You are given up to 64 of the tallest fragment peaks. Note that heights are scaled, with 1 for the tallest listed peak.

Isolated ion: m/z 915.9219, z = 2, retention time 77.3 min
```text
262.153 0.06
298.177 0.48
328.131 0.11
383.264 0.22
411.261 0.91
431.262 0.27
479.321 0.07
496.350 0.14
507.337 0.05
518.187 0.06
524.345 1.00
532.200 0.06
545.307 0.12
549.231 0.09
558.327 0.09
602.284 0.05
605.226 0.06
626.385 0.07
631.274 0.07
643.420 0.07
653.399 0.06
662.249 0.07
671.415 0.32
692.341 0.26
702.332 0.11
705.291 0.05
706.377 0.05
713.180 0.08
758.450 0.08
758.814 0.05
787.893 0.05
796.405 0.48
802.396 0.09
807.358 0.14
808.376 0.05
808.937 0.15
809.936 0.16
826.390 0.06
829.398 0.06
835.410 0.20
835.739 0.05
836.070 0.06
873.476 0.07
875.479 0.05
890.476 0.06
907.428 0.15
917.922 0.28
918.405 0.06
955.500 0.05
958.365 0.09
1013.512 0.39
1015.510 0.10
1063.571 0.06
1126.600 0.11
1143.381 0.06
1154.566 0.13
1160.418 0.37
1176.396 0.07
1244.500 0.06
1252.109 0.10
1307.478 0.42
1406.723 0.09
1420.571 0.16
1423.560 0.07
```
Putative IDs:
- SPLIIFSDC(triox)DM(ox)NNAVK	good
PTMs: trioxidation on C9 and oxidation on M11
Molecular formula: C76H123N19O29S2
Theoretical neutral mass: 1829.8176 Da
Bond coverage: 10 of 15
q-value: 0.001
Species: Homo sapiens
Order taken from the database: S1-L3, N13-K16
Fragment annotation: 298.177: b3 | 383.264: a4 | 411.261: b4 | 431.262: y4 | 496.350: a5 | 524.345: b5 | 545.307: y5 | 643.420: a6 | 653.399: b6-18 | 671.415: b6 | 692.341: y6 | 758.450: b7 | 758.814: y13-17^2+ | 807.358: y7 | 873.476: b8 | 958.365: y8 | 1143.381: y10-17 | 1160.418: y10 | 1307.478: y11 | 1420.571: y12

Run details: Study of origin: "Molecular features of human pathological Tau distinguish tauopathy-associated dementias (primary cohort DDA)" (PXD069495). Sample from Homo sapiens. Recorded for this sample: material: cerebral cortex; clinical group: chronic traumatic encephalopathy; extract: sarkosyl-insoluble fraction. Peptides were generated by digestion with trypsin. Instrument = timsTOF Pro.